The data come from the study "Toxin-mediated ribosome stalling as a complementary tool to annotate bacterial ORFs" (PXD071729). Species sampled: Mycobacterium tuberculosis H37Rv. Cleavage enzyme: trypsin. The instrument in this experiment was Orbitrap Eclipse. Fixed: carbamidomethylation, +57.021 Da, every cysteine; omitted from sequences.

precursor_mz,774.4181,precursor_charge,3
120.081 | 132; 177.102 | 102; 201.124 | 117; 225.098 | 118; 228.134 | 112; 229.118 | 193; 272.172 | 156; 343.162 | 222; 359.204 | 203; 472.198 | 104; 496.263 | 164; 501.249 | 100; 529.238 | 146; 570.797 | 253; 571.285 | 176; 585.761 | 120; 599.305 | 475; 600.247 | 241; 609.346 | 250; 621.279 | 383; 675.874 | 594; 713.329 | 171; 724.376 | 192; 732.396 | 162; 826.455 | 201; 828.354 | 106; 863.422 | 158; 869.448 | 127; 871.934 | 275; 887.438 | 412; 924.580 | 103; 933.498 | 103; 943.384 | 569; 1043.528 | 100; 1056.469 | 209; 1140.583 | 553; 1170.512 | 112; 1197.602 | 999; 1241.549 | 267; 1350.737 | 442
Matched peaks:
mz,ion
732.40,y7
869.45,y8 +H
1140.58,y11 +SAL
570.80,y11++
1350.74,y13 +PI
675.87,y13++
826.46,y16++ +TSI
933.50,y18++ +DV
229.12,b2 +LD
201.12,a2
343.16,internal-DVQ
Proposed sequence: LDVQDVTSIPISALHGDNVVTK
Assignment confidence: 0.90
Molecular formula: C101H169N27O35
Calculated monoisotopic mass: 2320.2274 Da
Precursor error: +2.2 ppm
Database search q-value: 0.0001
Source protein: Bifunctional enzyme CysN/CysC (cysNC, P9WNM5)
Protein positions: 169-190
Likely also present: SHM(ox)EVLDDLNAIGFANGVGPGVYDIHSPR/4 at m/z 774.88, with b2 225.10, y2 272.17, y3 359.20, y4 496.26, b5 600.25, y5 609.35, b6 713.33, y6 724.38, b7 828.35, y7 887.44, b8 943.38, y9 1043.53, b9 1056.47, b10 1170.51, y11 1197.60, b11 1241.55